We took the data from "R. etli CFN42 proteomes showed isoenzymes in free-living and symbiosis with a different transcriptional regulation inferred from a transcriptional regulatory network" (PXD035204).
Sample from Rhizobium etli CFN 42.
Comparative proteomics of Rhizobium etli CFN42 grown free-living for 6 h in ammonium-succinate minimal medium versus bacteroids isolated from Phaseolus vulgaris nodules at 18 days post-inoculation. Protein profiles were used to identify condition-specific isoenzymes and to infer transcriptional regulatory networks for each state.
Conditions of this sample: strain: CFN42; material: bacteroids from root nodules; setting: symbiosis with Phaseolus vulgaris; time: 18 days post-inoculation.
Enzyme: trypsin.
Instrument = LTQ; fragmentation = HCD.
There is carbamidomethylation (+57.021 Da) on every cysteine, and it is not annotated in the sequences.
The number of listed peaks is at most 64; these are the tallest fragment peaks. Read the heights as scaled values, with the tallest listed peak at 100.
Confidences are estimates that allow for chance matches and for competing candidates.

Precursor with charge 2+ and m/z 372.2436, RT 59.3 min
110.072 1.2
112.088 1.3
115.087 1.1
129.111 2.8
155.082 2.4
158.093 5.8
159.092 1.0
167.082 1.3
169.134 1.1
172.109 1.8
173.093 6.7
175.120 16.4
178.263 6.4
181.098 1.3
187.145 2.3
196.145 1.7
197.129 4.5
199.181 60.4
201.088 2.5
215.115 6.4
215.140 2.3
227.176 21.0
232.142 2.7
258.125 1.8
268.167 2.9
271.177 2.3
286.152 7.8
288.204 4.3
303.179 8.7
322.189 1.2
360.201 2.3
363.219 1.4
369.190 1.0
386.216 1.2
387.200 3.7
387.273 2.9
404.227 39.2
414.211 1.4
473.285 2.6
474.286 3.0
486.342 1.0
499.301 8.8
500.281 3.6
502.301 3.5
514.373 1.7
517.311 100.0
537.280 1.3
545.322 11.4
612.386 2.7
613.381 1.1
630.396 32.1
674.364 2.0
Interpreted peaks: immonium R-NH3 = 112.088, TA-H2O internal = 155.082, y1-NH3 = 158.093, TA internal = 173.093, y1 = 175.120, LT-CO internal = 187.145, LT-H2O internal = 197.129, a2 = 199.181, y2-NH3 = 215.115, LT internal = 215.140, b2 = 227.176, y2 = 232.142, y3-NH3 = 286.152, y3 = 303.179, y4-H2O = 386.216, y4-NH3 = 387.200, y4 = 404.227, y5-H2O = 499.301, y5-NH3 = 500.281, y5 = 517.311, y6-H2O = 612.386, y6 = 630.396
Candidate: ILLTAGR
Probability correct: 0.99
PTMs: none
Explained intensity: 83%
Bond coverage: 6 of 6
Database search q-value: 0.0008
Taxon: Rhizobium etli